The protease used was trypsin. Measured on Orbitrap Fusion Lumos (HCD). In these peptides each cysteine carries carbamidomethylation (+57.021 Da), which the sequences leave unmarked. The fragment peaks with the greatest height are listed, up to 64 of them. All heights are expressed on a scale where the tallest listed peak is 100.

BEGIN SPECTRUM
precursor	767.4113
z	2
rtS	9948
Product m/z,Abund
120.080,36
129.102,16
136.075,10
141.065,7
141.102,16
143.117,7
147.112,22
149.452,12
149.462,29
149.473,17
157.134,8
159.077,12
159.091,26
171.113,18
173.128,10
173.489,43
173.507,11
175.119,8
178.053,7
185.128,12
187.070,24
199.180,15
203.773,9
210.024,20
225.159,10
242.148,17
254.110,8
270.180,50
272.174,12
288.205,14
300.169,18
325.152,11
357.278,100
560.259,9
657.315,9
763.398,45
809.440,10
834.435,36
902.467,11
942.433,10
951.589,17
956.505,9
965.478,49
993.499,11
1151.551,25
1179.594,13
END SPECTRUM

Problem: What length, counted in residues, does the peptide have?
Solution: It has 14 residues.

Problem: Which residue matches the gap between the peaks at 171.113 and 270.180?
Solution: The residue matching the gap of 99.067 is valine (V), residue mass 99.068.

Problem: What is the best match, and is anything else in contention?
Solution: GLVLWMAPDGLYAK
Estimated confidence: confident, 99%

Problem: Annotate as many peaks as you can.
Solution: 129.102 y1-H2O; 136.075 Y immonium; 143.117 a2; 147.112 y1; 159.091 W immonium; 171.113 b2; 270.180 b3; 763.398 y7; 834.435 y8; 965.478 y9; 1151.551 y10